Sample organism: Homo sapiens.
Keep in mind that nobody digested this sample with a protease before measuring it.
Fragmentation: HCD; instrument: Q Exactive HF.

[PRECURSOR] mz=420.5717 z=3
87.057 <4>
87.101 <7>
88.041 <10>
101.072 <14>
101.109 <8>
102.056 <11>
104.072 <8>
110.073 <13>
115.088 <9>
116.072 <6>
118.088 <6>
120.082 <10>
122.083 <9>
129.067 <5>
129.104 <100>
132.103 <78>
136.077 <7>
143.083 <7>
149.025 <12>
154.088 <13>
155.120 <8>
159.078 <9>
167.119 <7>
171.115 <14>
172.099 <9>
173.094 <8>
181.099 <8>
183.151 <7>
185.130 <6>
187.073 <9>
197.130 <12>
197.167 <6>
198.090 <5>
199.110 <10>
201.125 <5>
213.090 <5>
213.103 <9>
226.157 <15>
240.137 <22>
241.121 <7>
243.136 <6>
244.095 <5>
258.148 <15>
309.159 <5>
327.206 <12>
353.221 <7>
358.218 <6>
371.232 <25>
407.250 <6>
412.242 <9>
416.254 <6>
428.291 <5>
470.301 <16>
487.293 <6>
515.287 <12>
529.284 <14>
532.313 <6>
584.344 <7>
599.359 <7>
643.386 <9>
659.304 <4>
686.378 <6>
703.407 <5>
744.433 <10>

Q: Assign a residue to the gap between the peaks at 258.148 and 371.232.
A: A gap of 113.084 fits leucine or isoleucine (L/I), residue mass 113.084.

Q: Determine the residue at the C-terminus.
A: L/I, that is, leucine or isoleucine.

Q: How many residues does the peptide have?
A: It has 11 residues.

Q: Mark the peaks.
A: 88.04 (imm(D)), 101.07 (imm(Q)), 101.11 (a1), 102.06 (imm(E)), 132.10 (y1), 185.13 (y2-H2O), 240.14 (b2-H2O), 241.12 (b2-NH3), 258.15 (b2), 353.22 (b3-H2O), 371.23 (b3), 470.30 (b4), 529.28 (b9 2+), 686.38 (b6)

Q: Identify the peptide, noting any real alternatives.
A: KEIVTDKQDAL
Confidence: 99%